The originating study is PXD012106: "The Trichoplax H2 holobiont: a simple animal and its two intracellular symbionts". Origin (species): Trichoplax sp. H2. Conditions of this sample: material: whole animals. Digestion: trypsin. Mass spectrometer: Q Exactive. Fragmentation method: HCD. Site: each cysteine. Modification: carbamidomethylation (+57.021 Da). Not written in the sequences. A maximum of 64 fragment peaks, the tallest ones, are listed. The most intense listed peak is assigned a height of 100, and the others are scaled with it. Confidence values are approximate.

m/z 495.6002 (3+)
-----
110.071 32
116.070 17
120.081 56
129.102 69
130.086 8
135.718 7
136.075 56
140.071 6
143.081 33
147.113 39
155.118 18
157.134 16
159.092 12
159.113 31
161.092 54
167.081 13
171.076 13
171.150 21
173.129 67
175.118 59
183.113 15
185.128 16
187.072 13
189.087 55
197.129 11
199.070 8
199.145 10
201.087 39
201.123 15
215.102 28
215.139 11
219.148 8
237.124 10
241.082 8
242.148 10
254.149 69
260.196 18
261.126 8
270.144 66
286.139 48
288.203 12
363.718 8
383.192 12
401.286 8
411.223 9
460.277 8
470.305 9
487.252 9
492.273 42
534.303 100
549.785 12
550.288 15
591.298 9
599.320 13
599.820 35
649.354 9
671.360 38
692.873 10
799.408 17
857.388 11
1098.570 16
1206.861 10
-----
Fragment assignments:
y1: 175.118
y4: 534.303
y5: 671.360
y8^2: 492.273
y9: 1098.570
y9^2: 549.785
y10^2: 599.320
b2: 189.087
b2-H2O: 171.076
b3-H2O: 270.144
a2: 161.092
int VDA: 286.139
imm. H: 110.071
imm. Y: 136.075
y9^2 M+1: 550.288
Top hit: TSVVDALQHPYVR
Conf.: very strong
Chemical formula: C66H105N19O20 | Monoisotopic mass: 1483.7783 Da | Matched intensity: 41% | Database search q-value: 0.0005 | Order taken from the database: T1-S2, A6-Q8, P10-V12